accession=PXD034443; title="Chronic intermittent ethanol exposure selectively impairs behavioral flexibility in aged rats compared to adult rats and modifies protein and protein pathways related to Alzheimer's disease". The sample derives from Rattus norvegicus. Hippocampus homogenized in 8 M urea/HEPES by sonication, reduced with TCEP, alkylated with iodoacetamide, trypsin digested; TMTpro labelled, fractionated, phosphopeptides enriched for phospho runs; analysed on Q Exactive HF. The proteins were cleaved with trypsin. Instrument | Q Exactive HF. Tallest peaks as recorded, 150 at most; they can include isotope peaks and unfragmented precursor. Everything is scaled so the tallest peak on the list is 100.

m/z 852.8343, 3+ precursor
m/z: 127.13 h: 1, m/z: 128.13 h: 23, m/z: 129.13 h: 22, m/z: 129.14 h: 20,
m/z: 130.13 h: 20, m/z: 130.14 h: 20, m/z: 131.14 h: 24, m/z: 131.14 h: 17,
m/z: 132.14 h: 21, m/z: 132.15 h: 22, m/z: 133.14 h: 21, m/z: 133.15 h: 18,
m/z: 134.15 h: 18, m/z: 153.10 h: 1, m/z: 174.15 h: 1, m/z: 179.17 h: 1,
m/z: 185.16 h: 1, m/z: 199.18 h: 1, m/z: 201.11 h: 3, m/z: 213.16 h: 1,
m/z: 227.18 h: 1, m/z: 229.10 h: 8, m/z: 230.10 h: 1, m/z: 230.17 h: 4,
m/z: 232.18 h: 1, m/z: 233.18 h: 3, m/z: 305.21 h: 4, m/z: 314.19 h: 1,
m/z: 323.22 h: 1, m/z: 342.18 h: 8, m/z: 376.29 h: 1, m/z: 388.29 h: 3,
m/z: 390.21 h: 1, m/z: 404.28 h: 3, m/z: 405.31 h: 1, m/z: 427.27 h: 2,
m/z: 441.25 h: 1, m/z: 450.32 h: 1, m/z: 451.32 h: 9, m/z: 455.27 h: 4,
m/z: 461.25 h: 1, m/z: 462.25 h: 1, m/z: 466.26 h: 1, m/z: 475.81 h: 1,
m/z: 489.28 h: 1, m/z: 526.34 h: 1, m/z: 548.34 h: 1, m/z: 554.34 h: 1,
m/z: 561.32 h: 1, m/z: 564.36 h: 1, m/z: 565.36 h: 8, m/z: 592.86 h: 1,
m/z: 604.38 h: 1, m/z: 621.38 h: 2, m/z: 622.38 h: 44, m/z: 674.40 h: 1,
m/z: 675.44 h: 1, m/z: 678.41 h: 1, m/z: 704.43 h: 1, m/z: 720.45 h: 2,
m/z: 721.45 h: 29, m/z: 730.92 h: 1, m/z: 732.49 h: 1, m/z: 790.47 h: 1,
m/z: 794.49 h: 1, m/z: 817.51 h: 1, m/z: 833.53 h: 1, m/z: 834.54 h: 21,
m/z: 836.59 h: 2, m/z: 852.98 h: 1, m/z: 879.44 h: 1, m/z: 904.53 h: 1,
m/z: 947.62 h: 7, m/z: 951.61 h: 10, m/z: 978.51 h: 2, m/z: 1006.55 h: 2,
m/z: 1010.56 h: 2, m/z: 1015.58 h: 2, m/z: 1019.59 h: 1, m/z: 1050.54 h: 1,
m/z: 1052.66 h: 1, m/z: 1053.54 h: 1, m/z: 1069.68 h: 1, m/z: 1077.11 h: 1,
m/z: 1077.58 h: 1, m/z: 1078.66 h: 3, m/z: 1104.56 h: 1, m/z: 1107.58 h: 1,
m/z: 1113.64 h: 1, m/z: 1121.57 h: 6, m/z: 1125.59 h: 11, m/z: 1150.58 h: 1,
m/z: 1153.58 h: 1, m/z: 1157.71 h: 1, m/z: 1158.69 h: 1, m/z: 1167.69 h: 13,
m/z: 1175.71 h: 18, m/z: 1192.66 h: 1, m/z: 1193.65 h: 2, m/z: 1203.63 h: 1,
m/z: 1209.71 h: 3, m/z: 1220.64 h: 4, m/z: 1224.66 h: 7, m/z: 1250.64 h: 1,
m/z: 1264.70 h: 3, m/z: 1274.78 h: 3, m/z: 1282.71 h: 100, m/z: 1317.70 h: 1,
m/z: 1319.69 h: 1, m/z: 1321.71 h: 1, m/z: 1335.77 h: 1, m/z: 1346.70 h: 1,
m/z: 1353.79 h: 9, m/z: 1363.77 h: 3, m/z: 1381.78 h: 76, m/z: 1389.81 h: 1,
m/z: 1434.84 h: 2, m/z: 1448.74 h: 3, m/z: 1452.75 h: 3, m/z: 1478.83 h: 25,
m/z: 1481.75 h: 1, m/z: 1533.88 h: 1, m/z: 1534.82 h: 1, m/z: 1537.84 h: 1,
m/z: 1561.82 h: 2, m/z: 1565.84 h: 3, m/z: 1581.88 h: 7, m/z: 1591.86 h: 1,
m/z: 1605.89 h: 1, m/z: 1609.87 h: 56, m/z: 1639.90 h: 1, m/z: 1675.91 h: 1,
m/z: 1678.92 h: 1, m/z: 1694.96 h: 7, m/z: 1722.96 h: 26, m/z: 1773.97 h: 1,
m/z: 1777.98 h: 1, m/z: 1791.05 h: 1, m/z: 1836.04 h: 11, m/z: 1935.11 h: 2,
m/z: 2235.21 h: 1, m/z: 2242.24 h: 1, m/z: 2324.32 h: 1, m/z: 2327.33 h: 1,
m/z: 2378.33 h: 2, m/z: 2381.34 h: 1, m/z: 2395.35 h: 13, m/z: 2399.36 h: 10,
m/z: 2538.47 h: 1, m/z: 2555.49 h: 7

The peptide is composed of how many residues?
It contains 15 residues.

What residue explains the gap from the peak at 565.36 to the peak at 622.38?
Spacing 57.02 -> glycine (G), residue mass 57.02.

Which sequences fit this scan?
  (tmtpro)-VK(tmtpro)DTDDVPMILVGNK(tmtpro) | near certain, 99%

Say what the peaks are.
m/z 1282.71: b6
m/z 1381.78: b7
m/z 1609.87: b9
m/z 622.38: y3
m/z 721.45: y4
m/z 1722.96: b10
m/z 1478.83: b8
m/z 131.14: reporter
m/z 128.13: reporter
m/z 129.13: reporter
m/z 132.15: reporter
m/z 834.54: y5
m/z 133.14: reporter
m/z 132.14: reporter
m/z 130.13: reporter
m/z 130.14: reporter
m/z 129.14: reporter
m/z 1175.71: y8
m/z 134.15: reporter
m/z 133.15: reporter
m/z 131.14: reporter
m/z 1167.69: b5
m/z 1836.04: b11
m/z 951.61: b3
m/z 1353.79: a7
m/z 451.32: y1
m/z 565.36: y2
m/z 229.10: internal PM
m/z 342.18: internal PMI
m/z 1581.88: a9
m/z 1694.96: a10
m/z 947.62: y6
m/z 305.21: whole tag
m/z 455.27: internal PMIL
m/z 1078.66: y7
m/z 1274.78: y9
m/z 1363.77: b7-H2O
m/z 201.11: internal PM-CO
m/z 1264.70: b6-H2O
m/z 404.28: b1
m/z 836.59: b2
m/z 1935.11: b12
m/z 1591.86: b9-H2O
m/z 554.34: internal PMILV
m/z 704.43: y4-NH3
m/z 1052.66: b4
m/z 1158.69: y8-NH3
m/z 817.51: y5-NH3
m/z 1389.81: y10
m/z 376.29: a1
m/z 227.18: internal IL
m/z 1605.89: y12
m/z 548.34: y2-NH3
m/z 185.16: internal LV-CO
m/z 441.25: internal VPMI
m/z 199.18: internal IL-CO
m/z 1077.11: y14++
m/z 230.10: internal PM isotope
m/z 604.38: y3-H2O
m/z 213.16: internal LV
m/z 730.92: b8-H2O++
m/z 127.13: reporter

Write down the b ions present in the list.
b1, b2, b3, b4, b5, b6, b7, b8, b9, b10, b11 and b12.

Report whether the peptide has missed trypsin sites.
1; cleavage was missed after K2.

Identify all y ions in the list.
y1, y2, y3, y4, y5, y6, y7, y8, y9, y10, y12 and y14.